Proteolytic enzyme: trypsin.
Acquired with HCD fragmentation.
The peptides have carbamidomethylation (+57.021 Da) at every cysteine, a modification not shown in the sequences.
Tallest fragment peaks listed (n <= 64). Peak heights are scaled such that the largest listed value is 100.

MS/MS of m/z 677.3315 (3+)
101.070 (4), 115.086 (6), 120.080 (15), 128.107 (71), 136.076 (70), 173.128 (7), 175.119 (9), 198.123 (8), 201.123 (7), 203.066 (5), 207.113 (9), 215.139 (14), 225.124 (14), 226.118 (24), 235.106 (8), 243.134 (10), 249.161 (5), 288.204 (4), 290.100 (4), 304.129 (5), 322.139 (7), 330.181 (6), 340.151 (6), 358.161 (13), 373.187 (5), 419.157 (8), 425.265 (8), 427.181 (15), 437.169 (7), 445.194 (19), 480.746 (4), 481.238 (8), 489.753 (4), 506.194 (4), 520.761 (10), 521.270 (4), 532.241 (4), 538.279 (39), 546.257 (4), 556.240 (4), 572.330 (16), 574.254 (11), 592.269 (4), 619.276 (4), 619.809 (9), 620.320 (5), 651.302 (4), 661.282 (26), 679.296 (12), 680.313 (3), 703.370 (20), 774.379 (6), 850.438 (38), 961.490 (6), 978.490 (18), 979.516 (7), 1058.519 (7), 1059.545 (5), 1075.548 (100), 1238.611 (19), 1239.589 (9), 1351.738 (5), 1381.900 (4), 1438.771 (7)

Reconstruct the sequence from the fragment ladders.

The precursor's neutral mass is 2028.973 Da, given m/z 677.3315 and charge 3+.

Reading from the C-terminal end, the y series starts at water plus a proton (19.018):
y1 175.119: +156.101 = R
y2 288.204: +113.085 = L/I
y3 425.265: +137.061 = H
y4 572.330: +147.065 = F
y5 703.370: +131.040 = M
y6 850.438: +147.068 = F
y7 978.490: +128.052 = Q
y8 1075.548: +97.058 = P
y9 1238.611: +163.063 = Y
Subtract the last y ion from the whole peptide (MH+): 791.37 = a gap that this step does not resolve

The b ladder begins at 1.007 (a proton) and is read from the N-terminus:
b2 243.134: +242.127 = possibly E + L/I, or K + N (order not shown)
b3 358.161: +115.027 = D
b4 445.194: +87.033 = S
b5 592.269: +147.075 = F
b6 679.296: +87.027 = S

Between the cleavages of b 679.296 and y 1238.611, by the precursor mass: 113.08 = L/I

Putting the steps together: (242.127 Da)DSFSLYPQFMFHLR. This is not a full sequence. Each L may be isoleucine.

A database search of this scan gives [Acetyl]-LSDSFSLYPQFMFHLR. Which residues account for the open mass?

[Acetyl]-LS accounts for the 242.127 gap (calc. 242.127).
Whole peptide: calculated 2028.977 Da, measured 2028.973.

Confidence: near certain
Annotation: {"immonium Q": 101.070, "immonium F": 120.080, "a1": 128.107, "immonium Y": 136.076, "internal SL-CO": 173.128, "y1": 175.119, "internal PQ-CO": 198.123, "internal SL": 201.123, "internal SD": 203.066, "internal SF-CO": 207.113, "a2": 215.139, "b2-H2O": 225.124, "internal PQ": 226.118, "internal SF": 235.106, "b2": 243.134, "y2": 288.204, "internal SDS": 290.100, "internal SFS-H2O": 304.129, "internal SFS": 322.139, "b3-H2O": 340.151, "b3": 358.161, "internal PQF": 373.187, "y3": 425.265, "b4-H2O": 427.181, "internal SDSF": 437.169, "b4": 445.194, "y7-NH3++": 481.238, "y7++": 489.753, "y8++": 538.279, "y4": 572.330, "b5-H2O": 574.254, "b5": 592.269, "y9++": 619.809, "a6": 651.302, "b6-H2O": 661.282, "b6": 679.296, "y5": 703.370, "y6": 850.438, "y7": 978.490, "y8-NH3": 1058.519, "y8": 1075.548, "y9": 1238.611}